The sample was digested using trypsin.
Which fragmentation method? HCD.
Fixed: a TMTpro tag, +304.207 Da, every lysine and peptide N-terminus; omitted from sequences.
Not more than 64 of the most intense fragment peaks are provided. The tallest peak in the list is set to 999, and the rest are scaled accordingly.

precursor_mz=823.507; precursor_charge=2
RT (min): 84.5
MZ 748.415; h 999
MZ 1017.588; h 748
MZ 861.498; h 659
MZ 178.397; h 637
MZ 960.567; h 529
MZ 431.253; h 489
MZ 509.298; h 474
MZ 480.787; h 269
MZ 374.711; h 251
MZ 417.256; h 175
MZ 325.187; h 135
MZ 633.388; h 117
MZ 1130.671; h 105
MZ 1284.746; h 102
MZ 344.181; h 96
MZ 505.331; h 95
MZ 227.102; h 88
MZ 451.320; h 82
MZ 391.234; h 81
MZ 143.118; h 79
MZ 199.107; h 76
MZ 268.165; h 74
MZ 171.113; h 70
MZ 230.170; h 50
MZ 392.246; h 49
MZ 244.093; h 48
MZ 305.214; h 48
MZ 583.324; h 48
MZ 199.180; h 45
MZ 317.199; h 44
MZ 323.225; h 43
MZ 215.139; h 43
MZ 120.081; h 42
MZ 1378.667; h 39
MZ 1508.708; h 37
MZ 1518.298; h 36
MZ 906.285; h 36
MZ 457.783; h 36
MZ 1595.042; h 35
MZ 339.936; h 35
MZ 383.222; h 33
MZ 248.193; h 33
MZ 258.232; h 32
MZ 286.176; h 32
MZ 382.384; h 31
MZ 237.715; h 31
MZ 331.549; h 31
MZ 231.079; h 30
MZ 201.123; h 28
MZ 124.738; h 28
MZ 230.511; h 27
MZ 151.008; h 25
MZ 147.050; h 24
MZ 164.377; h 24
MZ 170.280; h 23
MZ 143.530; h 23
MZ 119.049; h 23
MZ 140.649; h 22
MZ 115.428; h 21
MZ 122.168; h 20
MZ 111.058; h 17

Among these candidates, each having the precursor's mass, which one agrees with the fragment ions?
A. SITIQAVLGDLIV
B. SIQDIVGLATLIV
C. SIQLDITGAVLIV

B, which is SIQDIVGLATLIV. Compare the matched b and y ions: 2 for A, 8 for B and 4 for C.

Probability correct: 99%
Explained peaks: int. GL-CO at 143.118, int. GL at 171.113, int. TL at 215.139, int. QD at 244.093, int. LAT-H2O at 268.165, int. LAT at 286.176, tag ion at 305.214, b1 at 392.246, b2 at 505.331, b3 at 633.388, b4 at 748.415, b5 at 861.498, b6 at 960.567, b7 at 1017.588, b8 at 1130.671, b10-H2O at 1284.746